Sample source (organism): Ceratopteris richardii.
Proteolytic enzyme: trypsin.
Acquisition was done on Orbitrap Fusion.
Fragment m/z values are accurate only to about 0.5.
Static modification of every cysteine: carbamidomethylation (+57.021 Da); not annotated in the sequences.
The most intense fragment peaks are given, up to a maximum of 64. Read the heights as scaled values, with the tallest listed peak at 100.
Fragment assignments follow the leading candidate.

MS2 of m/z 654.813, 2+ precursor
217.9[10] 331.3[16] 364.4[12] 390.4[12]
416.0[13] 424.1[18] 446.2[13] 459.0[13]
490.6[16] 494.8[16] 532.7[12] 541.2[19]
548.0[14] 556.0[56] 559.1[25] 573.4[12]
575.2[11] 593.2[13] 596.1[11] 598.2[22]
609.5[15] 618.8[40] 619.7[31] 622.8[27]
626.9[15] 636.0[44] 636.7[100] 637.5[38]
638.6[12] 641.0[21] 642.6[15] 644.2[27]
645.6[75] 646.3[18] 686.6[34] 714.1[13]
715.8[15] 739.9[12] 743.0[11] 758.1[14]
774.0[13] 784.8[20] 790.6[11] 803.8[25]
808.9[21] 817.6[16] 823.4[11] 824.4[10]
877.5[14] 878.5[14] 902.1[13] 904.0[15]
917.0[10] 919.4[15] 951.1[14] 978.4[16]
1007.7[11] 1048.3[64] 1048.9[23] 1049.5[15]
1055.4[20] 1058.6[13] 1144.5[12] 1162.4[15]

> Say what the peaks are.
217.9  y2 +AK
331.3  y3 +I
919.4  y8
1048.3  y9 +E
598.2  y10++ +M(ox)
978.4  b8
1162.4  b10 +IA
541.2  y5-H2O
645.6  precursor-H2O++

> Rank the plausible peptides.
LM(ox)EECADIIAK
Estimated probability: 99%
Also possible: none